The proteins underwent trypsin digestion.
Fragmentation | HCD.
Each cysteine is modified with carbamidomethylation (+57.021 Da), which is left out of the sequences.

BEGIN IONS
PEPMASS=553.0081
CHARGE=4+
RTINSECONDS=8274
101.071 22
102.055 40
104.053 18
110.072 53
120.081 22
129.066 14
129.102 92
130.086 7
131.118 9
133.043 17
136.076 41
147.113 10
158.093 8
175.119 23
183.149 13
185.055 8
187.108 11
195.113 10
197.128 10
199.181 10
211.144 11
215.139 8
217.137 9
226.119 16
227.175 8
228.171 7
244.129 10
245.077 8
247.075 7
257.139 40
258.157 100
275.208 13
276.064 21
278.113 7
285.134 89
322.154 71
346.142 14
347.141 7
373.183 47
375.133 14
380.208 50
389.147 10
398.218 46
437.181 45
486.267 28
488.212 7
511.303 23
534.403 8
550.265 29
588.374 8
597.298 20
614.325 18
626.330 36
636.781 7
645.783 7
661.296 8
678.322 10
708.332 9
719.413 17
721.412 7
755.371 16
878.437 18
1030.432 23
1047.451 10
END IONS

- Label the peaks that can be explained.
  y1 175.119
y2 322.154
y3 437.181
y4 550.265
y5 678.322
b2 285.134
b3 398.218
b4 511.303
b5 626.330
b6 755.371
b8 1030.432
y1-17 158.093
y2-64 258.157
y3-64 373.183
y4-64 486.267
y5-64 614.325
y5-17 661.296
b3-18 380.208
a2 257.139
int(IL-28) 199.181
int(IL) 227.175
int(DK) 244.129
int(DE) 245.077
int(CD) 276.064
Q immonium 101.071
E immonium 102.055
M immonium 104.053
H immonium 110.072
F immonium 120.081
C(cam) immonium 133.043

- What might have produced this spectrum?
  HFILDECDKMLEQLDM(ox)R - firm

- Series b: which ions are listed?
  b2, b3, b4, b5, b6 and b8.

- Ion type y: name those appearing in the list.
  y1, y2, y3, y4 and y5.

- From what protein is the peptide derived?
  Spliceosome RNA helicase DDX39B (DDX39B, Q13838), residues 192 to 208.

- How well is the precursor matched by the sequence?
  The calculated m/z equals 553.0076; accordingly, the error equals +0.9 ppm.